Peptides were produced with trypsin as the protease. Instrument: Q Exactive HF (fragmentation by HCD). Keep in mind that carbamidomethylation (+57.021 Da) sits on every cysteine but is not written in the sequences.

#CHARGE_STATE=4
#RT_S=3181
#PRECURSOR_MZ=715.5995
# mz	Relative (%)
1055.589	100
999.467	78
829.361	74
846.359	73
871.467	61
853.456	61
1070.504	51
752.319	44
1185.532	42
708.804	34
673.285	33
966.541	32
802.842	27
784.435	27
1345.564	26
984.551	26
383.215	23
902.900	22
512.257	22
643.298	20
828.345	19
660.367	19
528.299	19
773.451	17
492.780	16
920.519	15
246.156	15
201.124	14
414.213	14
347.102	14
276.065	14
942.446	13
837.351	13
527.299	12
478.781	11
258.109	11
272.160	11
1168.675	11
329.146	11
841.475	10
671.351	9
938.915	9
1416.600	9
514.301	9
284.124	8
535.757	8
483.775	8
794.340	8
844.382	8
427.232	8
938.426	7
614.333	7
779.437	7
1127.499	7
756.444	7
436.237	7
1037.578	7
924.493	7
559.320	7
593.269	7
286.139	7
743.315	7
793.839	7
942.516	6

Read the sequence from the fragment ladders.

Converting the precursor at m/z 715.5995 (4+) to neutral mass gives 2858.369 Da.

y ladder (C-terminus first), start = water + proton (19.018):
y2 246.156: +227.138 = maybe A + R, or L/I + N, or Q + V; order not shown
y3 383.215: +137.059 = H
y4 512.257: +129.042 = E
y5 643.298: +131.041 = M
y(n) 829.361: +186.063 = maybe W, or A + D, or E + G; order not shown
y(n) 942.446: +113.085 = L/I
y(n) 999.467: +57.021 = G
y(n) 1070.504: +71.037 = A
y(n) 1185.532: +115.028 = D
y(n) 1345.564: +160.032 = C(+57.02)
y(n) 1416.600: +71.036 = A
What remains between the final y ion and the whole peptide (MH+)? 1442.78 = an open gap

The b series goes from the N-terminus, and its starting value is a proton (1.007):
b(n) 414.213: +413.206 = an open gap
b(n) 527.299: +113.086 = L/I
b(n) 614.333: +87.034 = S
b(n) 671.351: +57.018 = G
b(n) 784.435: +113.084 = L/I
b(n) 871.467: +87.032 = S
b(n) 984.551: +113.084 = L/I
b(n) 1055.589: +71.038 = A
b(n) 1168.675: +113.086 = L/I

From b 1168.675, y 1416.600 and the neutral mass: 275.11 = maybe F + Q, or M(+15.99) + Q; order not shown

So far the sequence reads [413.206 Da]LSGLSLAL[275.11 Da]ACDAGL[186.063 Da]MEH[227.138 Da], with masses in place of the unread parts. Mass does not tell L from I, so L stands for either.

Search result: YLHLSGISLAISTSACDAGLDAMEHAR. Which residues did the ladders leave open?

413.206 = YLH (calculated 413.206)
275.11 = STS (calculated 275.112)
186.063 = DA (calculated 186.064)
227.138 = AR (calculated 227.138)
Its calculated mass is 2858.369 Da, and the precursor gives 2858.369.

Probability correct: 99%
Fragment annotation: 246.16 y2 +AR, 383.22 y3 +H, 512.26 y4 +E, 643.30 y5 +M, 829.36 y7 +DA, 942.45 y8 +L, 999.47 y9 +G, 1070.50 y10 +A, 535.76 y10^2, 1185.53 y11 +D, 593.27 y11^2, 1345.56 y12 +C, 673.29 y12^2, 1416.60 y13 +A, 708.80 y13^2, 752.32 y14^2 +S, 802.84 y15^2 +T, 846.36 y16^2 +S, 902.90 y17^2 +I, 938.43 y18^2 +A, 414.21 b3 +YLH, 527.30 b4 +L, 614.33 b5 +S, 671.35 b6 +G, 784.44 b7 +I, 871.47 b8 +S, 436.24 b8^2, 984.55 b9 +L, 492.78 b9^2, 1055.59 b10 +A, 528.30 b10^2, 1168.68 b11 +I, 743.32 y14-18^2, 793.84 y15-18^2, 837.35 y16-18^2, 853.46 b8-18, 427.23 b8-18^2, 966.54 b9-18, 483.78 b9-18^2, 1037.58 b10-18, 756.44 a7, 201.12 internal LS, 272.16 internal SLA, 276.07 internal CD, 286.14 internal GLD, 347.10 internal ACD, 794.34 y15-18^2 isotope